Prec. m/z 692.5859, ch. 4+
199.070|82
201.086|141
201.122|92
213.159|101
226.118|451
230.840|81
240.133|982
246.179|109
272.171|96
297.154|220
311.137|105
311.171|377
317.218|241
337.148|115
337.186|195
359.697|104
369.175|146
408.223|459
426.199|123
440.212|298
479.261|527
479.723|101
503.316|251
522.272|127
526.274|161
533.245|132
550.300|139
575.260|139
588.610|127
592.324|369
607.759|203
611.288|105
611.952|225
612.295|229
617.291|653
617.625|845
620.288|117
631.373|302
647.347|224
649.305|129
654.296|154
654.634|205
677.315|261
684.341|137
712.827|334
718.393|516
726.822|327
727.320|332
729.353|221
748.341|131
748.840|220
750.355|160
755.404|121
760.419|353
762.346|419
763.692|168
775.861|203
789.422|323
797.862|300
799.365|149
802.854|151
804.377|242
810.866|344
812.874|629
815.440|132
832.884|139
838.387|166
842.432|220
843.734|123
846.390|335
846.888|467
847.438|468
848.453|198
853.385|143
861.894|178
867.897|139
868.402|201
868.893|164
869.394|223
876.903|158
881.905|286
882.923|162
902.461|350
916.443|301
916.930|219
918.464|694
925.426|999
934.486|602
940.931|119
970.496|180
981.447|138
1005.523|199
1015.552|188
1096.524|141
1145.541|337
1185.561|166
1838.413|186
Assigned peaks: -
Possible sequences: none found

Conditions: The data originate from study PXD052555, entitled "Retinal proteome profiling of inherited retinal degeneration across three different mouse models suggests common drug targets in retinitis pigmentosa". This sample is of Mus musculus origin. Sample conditions: material: retina; genotype: Pde6b rd10 homozygous; health: retinitis pigmentosa model; time: postnatal day 38; setting: dark rearing to postnatal day 28, then cyclic light rearing for 9 days; sex: female. Proteins were proteolysed with trypsin. MS instrument: Q Exactive | fragmentation: HCD.